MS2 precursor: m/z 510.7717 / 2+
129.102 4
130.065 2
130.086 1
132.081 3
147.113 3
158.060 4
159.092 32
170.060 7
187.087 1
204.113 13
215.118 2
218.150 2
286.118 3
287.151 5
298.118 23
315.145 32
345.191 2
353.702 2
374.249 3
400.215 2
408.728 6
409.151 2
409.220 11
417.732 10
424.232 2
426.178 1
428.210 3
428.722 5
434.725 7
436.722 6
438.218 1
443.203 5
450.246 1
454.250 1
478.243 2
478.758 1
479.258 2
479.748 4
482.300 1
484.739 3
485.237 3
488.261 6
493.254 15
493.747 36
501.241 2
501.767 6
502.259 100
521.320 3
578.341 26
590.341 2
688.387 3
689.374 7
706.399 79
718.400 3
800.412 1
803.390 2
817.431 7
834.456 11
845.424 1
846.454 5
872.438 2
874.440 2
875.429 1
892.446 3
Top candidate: WQQGFRAK [0.99]
Modifications: none; Calculated monoisotopic mass: 1019.5301 Da; Share of listed intensity explained: 69%; Bond coverage: 7 of 7; Measured neutral mass: 1019.529 Da; Residues the ladder does not order: none
Marked peaks: 129.102 -> y1-H2O | 130.086 -> y1-NH3 | 147.113 -> y1 | 159.092 -> W immonium | 218.150 -> y2 | 287.151 -> a2 | 298.118 -> b2-NH3 | 315.145 -> b2 | 345.191 -> y6-NH3^2+ | 353.702 -> y6^2+ | 374.249 -> y3 | 409.220 -> y7-NH3^2+ | 417.732 -> y7^2+ | 426.178 -> b3-NH3 | 443.203 -> b3 | 501.767 -> parent-H2O^2+ | 502.259 -> parent-NH3^2+ | 521.320 -> y4 | 578.341 -> y5 | 689.374 -> y6-NH3 | 706.399 -> y6 | 803.390 -> b6 | 817.431 -> y7-NH3 | 834.456 -> y7 | 874.440 -> b7

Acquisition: The sample: run type: standard. Fragmentation | HCD. The sample consists of synthetic peptides.